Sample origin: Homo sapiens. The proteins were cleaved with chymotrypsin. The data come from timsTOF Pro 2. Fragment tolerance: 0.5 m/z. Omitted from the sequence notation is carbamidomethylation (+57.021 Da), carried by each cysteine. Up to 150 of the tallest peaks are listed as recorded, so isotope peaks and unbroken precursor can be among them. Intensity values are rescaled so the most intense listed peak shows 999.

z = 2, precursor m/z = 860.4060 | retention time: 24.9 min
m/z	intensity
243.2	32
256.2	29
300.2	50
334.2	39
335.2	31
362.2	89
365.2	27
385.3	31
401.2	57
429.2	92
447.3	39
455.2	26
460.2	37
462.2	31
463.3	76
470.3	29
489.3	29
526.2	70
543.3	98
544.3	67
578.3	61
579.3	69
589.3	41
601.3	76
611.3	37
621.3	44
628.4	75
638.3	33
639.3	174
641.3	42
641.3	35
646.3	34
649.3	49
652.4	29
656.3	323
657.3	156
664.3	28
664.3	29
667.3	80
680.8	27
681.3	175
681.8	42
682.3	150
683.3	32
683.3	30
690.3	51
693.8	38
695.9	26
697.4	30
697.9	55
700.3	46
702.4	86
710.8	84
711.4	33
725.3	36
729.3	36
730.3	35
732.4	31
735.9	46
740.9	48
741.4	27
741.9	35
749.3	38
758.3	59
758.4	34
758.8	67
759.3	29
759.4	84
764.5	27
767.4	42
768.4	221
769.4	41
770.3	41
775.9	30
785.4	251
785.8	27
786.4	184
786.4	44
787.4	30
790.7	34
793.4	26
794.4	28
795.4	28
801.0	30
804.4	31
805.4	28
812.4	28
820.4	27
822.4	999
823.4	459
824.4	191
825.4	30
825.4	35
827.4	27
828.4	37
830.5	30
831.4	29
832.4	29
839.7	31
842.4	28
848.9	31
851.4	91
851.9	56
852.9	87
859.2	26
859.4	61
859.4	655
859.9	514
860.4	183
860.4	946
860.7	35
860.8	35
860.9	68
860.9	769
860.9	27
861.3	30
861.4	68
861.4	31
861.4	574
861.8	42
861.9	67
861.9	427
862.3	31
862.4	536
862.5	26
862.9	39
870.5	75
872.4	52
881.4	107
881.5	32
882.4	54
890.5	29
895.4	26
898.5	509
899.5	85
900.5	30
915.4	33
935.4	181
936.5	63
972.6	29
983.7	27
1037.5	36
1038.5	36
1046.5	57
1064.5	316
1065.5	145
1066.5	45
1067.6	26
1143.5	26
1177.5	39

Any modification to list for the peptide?
Yes, it carries oxidation on M10.

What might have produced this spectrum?
GEIENIELPM[+15.9949]DTKTN (prob. 0.99)

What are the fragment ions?
300.2 = b3+, 362.2 = y3+, 401.2 = a4+, 429.2 = b4+, 463.3 = y4+, 526.2 = b5-NH3+, 543.3 = b5+, 578.3 = y5+, 628.4 = a6+, 638.3 = b6-H2O+, 639.3 = b6-NH3+, 656.3 = b6+, 657.3 = b6+ isotope, 710.8 = y12++, 725.3 = y6+, 768.4 = b7-NH3+, 769.4 = b7-NH3+ isotope, 785.4 = b7+, 804.4 = y7-H2O+, 822.4 = y7+, 823.4 = y7+ isotope, 851.4 = prec-H2O++, 881.4 = b8-NH3+, 898.5 = b8+, 899.5 = b8+ isotope, 935.4 = y8+, 936.5 = y8+ isotope, 1046.5 = y9-H2O+, 1064.5 = y9+, 1065.5 = y9+ isotope, 1177.5 = y10+

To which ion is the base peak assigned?
The ion observed at m/z 822.4 is y7+. It represents the last 7 residues (PMDTKTN), charge 1+.